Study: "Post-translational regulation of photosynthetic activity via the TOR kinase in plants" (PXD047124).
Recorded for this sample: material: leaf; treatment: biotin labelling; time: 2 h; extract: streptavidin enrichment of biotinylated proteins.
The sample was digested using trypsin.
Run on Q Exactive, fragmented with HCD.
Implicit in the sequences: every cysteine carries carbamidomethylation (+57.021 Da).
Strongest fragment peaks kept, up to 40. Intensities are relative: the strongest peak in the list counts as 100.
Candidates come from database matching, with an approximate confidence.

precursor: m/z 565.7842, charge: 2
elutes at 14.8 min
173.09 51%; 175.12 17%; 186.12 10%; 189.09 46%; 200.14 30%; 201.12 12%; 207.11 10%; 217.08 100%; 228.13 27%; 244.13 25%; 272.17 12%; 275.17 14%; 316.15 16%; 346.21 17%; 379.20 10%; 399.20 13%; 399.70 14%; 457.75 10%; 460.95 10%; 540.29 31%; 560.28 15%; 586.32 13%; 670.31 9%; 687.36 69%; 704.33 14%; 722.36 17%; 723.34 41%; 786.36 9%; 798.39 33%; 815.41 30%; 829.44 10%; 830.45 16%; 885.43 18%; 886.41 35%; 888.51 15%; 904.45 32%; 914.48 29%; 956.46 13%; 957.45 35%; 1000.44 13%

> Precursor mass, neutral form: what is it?
1129.554 Da, found by subtracting 1.00728 from the m/z and multiplying the difference by 2.

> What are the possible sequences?
SEVQFGHAGAK (very high, 99%)

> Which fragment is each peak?
217.08 is b2, 687.36 is y7, 189.09 is a2, 798.39 is y8-NH3, 540.29 is y6, 815.41 is y8, 200.14 is y2-H2O, 914.48 is y9, 228.13 is internal-VQ, 346.21 is y4, 316.15 is b3, 399.70 is y8-NH3^2, 275.17 is y3, 201.12 is y2-NH3, 457.75 is y9^2

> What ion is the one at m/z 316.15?
Assignment for m/z 316.15: b3, i.e. the first 3 residues (SEV), charge 1+.

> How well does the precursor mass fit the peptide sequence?
Compared with the calculated m/z (565.7831), the error amounts to +2.0 ppm.